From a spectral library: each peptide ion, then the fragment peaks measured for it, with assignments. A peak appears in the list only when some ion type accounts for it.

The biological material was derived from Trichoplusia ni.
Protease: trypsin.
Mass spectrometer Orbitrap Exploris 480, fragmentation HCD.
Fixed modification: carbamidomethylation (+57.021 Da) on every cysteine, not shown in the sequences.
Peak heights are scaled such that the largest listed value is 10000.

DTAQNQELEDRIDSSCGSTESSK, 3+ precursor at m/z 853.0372
1171.514 ... 4116 (y21++ 13C)
1171.014 ... 1930 (y21++)
1144.444 ... 1069 (y11+)
1135.498 ... 1703 (y20++)
1126.987 ... 2949 (y20-NH3++)
1071.466 ... 10000 (y19++)
1062.954 ... 2336 (y19-NH3++)
1054.453 ... 1578 (b19++)
1029.412 ... 3701 (y10+)
1014.446 ... 2793 (y18++)
1005.938 ... 2266 (y18-NH3++)
1005.440 ... 1160 (y18-H2O++)
950.413 ... 5557 (y17++)
942.392 ... 828 (y9+)
941.414 ... 1993 (y17-H2O++)
885.894 ... 5054 (y16++)
855.353 ... 1150 (y8+)
829.344 ... 2502 (y15++)
755.821 ... 768 (y14-H2O++)
707.319 ... 1598 (y13++)
695.323 ... 2018 (y7+)
551.268 ... 1021 (y5+)
530.221 ... 1013 (b5+)
513.194 ... 1067 (b5-NH3+)
416.178 ... 632 (b4+)
321.177 ... 2627 (y3+)
314.148 ... 680 (AQN internal)
288.118 ... 898 (b3+)
270.108 ... 4705 (b3-H2O+)
243.109 ... 1120 (QN internal)
234.144 ... 1142 (y2+)
217.082 ... 4421 (b2+)
216.135 ... 968 (y2-H2O+)
200.103 ... 2634 (AQ internal)
199.071 ... 6245 (b2-H2O+)
189.087 ... 4250 (a2+)
147.113 ... 1274 (y1+)
129.102 ... 971 (y1-H2O+)
Certainty: almost certain

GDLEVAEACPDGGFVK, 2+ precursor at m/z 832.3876
1378.637 ... 754 (y13+)
1249.586 ... 4158 (y12+)
1150.519 ... 10000 (y11+)
1132.506 ... 421 (y11-H2O+)
1079.482 ... 5522 (y10+)
1061.474 ... 743 (y10-H2O+)
950.440 ... 5420 (y9+)
879.401 ... 4646 (y8+)
719.372 ... 7563 (y7+)
622.318 ... 359 (y6+)
585.289 ... 781 (b6+)
573.265 ... 842 (PDGGFV internal)
514.252 ... 1344 (b5+)
507.292 ... 3647 (y5+)
486.256 ... 392 (a5+)
474.199 ... 551 (PDGGF internal)
450.271 ... 505 (y4+)
415.182 ... 4641 (b4+)
397.171 ... 908 (b4-H2O+)
393.248 ... 392 (y3+)
387.187 ... 1333 (a4+)
358.161 ... 434 (DLE internal)
342.203 ... 744 (LEV internal)
300.156 ... 517 (EVA internal)
286.139 ... 3921 (b3+)
282.144 ... 350 (EVA-H2O internal)
272.124 ... 1288 (AEA internal)
270.108 ... 342 (PDG internal)
258.144 ... 1008 (a3+)
246.181 ... 620 (y2+)
243.133 ... 3435 (LE internal)
229.118 ... 862 (DL internal)
215.139 ... 493 (LE-CO internal)
201.123 ... 903 (DL-CO internal)
201.087 ... 557 (AE internal)
173.056 ... 517 (b2+)
171.113 ... 528 (VA internal)
147.113 ... 688 (y1+)
129.102 ... 359 (y1-H2O+)
Certainty: almost certain

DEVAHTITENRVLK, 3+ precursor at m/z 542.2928
1073.631 ... 4727 (y9+)
1056.612 ... 513 (y9-NH3+)
1055.624 ... 574 (y9-H2O+)
972.582 ... 3064 (y8+)
859.499 ... 4407 (y7+)
758.451 ... 1779 (y6+)
755.422 ... 421 (y13++)
739.885 ... 687 (b13++)
690.902 ... 3342 (y12++)
683.339 ... 674 (b12++)
682.398 ... 1036 (y12-H2O++ 13C)
681.894 ... 775 (y12-H2O++)
653.287 ... 875 (b6+)
641.367 ... 3208 (y11++)
635.281 ... 428 (b6-H2O+)
633.807 ... 1504 (b11++)
632.362 ... 2084 (y11-H2O++)
629.408 ... 1403 (y5+)
605.849 ... 3933 (y10++)
596.843 ... 2627 (y10-H2O++)
552.243 ... 500 (b5+)
537.320 ... 1407 (y9++)
536.291 ... 445 (prec-H2O+++)
524.246 ... 458 (a5+)
460.936 ... 862 (y12+++)
430.252 ... 637 (y7++)
427.913 ... 677 (y11+++)
409.218 ... 728 (VAHT internal)
344.145 ... 1479 (b3+)
315.208 ... 1300 (y5++)
310.151 ... 1184 (AHT internal)
308.172 ... 1670 (VAH internal)
292.141 ... 428 (AHT-H2O internal)
260.197 ... 529 (y2+)
245.076 ... 10000 (b2+)
239.113 ... 1464 (HT internal)
217.082 ... 8613 (a2+)
209.103 ... 3953 (AH internal)
181.108 ... 714 (AH-CO internal)
147.113 ... 3164 (y1+)
130.086 ... 2861 (y1-NH3+)
129.102 ... 2308 (y1-H2O+)
Certainty: almost certain

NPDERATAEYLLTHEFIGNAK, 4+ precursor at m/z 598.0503
1129.597 ... 763 (y10+)
1016.515 ... 2898 (y9+)
915.467 ... 3167 (y8+)
803.417 ... 718 (y14++)
778.410 ... 4285 (y7+)
767.899 ... 1206 (y13++)
760.401 ... 804 (y7-H2O+)
759.388 ... 1598 (y13-NH3++)
727.034 ... 1742 (y19+++ 13C)
726.702 ... 1187 (y19+++)
703.378 ... 3169 (y12++)
688.689 ... 2076 (y18+++ 13C)
688.358 ... 1399 (y18+++)
649.366 ... 3760 (y6+)
621.845 ... 2944 (y11++)
569.790 ... 1885 (y20++++ 13C)
569.540 ... 2156 (y20++++)
565.302 ... 4041 (y10++)
508.762 ... 3628 (y9++)
502.298 ... 1497 (y5+)
458.237 ... 4216 (y8++)
389.214 ... 2440 (y4+)
277.154 ... 963 (YL internal)
267.109 ... 629 (HE internal)
249.159 ... 1633 (YL-CO internal)
239.114 ... 701 (TH internal)
218.150 ... 1370 (y2+)
201.087 ... 612 (AE internal)
195.077 ... 984 (b2-NH3+)
184.108 ... 701 (a2+)
173.092 ... 759 (AT internal)
147.113 ... 2878 (y1+)
136.076 ... 10000 (immonium Y)
130.086 ... 1615 (y1-NH3+)
129.102 ... 3459 (y1-H2O+)
120.081 ... 1650 (immonium F)
Certainty: almost certain